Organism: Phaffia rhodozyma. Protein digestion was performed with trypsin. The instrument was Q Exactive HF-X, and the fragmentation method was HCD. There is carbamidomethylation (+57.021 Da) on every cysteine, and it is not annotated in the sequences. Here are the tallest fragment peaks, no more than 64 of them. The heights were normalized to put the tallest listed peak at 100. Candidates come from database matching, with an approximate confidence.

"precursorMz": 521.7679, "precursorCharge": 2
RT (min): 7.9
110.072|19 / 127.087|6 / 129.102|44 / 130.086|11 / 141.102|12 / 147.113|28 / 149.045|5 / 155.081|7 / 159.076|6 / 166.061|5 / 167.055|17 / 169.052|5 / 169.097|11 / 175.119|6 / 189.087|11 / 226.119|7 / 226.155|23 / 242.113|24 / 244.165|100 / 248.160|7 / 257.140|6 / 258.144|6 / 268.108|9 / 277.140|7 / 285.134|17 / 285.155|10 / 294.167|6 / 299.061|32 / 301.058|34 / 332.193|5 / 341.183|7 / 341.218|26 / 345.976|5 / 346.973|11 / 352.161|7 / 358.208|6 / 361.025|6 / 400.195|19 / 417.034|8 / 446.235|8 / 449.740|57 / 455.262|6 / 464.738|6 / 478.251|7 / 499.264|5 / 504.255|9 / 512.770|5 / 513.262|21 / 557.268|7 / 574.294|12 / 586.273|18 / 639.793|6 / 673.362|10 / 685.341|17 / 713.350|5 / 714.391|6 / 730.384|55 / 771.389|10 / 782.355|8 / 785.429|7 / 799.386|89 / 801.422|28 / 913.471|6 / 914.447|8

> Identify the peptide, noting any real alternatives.
SGPAGVQNGQK, secure, 99%

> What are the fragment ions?
129.102 = y1-H2O | 130.086 = y1-NH3 | 147.113 = y1 | 226.119 = int GPA | 242.113 = b3 | 258.144 = y2-NH3 | 285.155 = int GVQ | 332.193 = y3 | 352.161 = b5-H2O | 446.235 = y4 | 449.740 = y9++ | 478.251 = y10++ | 557.268 = y5-NH3 | 574.294 = y5 | 673.362 = y6 | 713.350 = y7-NH3 | 730.384 = y7 | 801.422 = y8

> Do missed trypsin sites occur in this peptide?
No, none.

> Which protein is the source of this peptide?
U2 small nuclear ribonucleoprotein A' (A0A0F7SW45), residues 198 to 208.

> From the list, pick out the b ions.
b3.

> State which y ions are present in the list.
y1, y3, y4, y5, y6, y7, y8, y9 and y10.